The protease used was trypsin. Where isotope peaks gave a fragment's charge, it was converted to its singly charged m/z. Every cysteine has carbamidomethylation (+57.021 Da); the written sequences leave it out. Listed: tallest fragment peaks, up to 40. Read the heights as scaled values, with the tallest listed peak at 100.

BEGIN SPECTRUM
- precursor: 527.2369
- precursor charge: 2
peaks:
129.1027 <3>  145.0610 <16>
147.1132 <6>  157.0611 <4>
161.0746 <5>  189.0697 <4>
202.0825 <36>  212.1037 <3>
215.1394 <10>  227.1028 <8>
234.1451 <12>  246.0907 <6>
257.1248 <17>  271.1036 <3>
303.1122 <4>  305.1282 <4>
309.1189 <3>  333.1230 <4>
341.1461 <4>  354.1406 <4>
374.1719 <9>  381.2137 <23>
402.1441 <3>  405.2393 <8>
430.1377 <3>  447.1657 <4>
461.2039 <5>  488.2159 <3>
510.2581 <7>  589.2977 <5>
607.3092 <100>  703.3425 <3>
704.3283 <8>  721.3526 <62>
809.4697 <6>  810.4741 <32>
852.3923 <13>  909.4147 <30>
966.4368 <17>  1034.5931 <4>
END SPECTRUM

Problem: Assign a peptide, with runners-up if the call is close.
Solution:
1) SGGMNPEFSK: 99%

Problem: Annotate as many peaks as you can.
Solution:
y(5)+: 607.3092
y(6)+: 721.3526
b(3)+: 202.0825
y(8)+: 909.4147
y(3)+: 381.2137
y(9)+: 966.4368
b(2)+: 145.0610
y(7)+: 852.3923
y(2)+: 234.1451
int(PEF): 374.1719
int(PE): 227.1028
y(6)-NH3+: 704.3283
y(4)+: 510.2581
int(MN): 246.0907
y(1)+: 147.1132
int(GM-CO): 161.0746
int(PEFS): 461.2039
y(5)-H2O+: 589.2977
int(GMN): 303.1122
int(GM): 189.0697
b(4)+: 333.1230
b(5)+: 447.1657
int(NPE): 341.1461
a(4)+: 305.1282
int(NP): 212.1037
y(1)-H2O+: 129.1027
b(5)-NH3+: 430.1377
y(6)-H2O+: 703.3425
int(NPEF): 488.2159

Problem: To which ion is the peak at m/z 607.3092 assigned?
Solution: The ion at m/z 607.3092 is y(5)+, corresponding to the last 5 residues (PEFSK), charge 1+.

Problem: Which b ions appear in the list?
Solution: b2, b3, b4 and b5.

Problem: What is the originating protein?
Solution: Protein seele isoform X1 (LOC113504346, A0A7E5WQI5, Trichoplusia ni), residues 112 to 121.